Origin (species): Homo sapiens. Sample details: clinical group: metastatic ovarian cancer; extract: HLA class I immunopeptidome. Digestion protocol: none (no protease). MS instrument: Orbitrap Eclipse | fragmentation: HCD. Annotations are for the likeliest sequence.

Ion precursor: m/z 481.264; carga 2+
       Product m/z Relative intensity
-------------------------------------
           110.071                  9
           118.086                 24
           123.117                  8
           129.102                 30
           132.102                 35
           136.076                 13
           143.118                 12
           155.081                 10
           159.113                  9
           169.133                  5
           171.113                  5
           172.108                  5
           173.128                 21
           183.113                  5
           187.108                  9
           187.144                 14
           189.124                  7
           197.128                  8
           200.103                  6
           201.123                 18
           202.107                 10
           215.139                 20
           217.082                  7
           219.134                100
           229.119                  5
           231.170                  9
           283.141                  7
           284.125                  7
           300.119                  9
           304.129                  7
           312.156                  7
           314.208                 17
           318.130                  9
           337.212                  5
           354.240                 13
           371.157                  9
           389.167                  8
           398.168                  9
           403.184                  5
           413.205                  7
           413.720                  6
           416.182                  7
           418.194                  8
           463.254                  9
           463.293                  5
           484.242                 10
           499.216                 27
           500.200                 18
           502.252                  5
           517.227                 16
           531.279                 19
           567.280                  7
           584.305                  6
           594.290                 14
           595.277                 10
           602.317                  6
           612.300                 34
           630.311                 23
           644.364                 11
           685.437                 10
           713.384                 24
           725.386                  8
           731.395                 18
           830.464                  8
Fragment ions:
118.086,y1+
219.134,y2+
200.103,b2+
416.182,b4+
517.227,b5+
630.311,b6+
201.123,y2-H2O+
314.208,y3-H2O+
283.141,b3-H2O+
284.125,b3-NH3+
398.168,b4-H2O+
499.216,b5-H2O+
500.200,b5-NH3+
612.300,b6-H2O+
725.386,b7-H2O+
172.108,a2+
602.317,a6+
300.119,internal TDT-H2O
318.130,internal TDT
389.167,internal ATDT
Candidates: {"QATDTILTV": "99%"}
Modifications: none
Calculated monoisotopic mass: 960.5128 Da
From protein: Talin-1 (TLN1, Q9Y490)
Neutral mass: 960.513 Da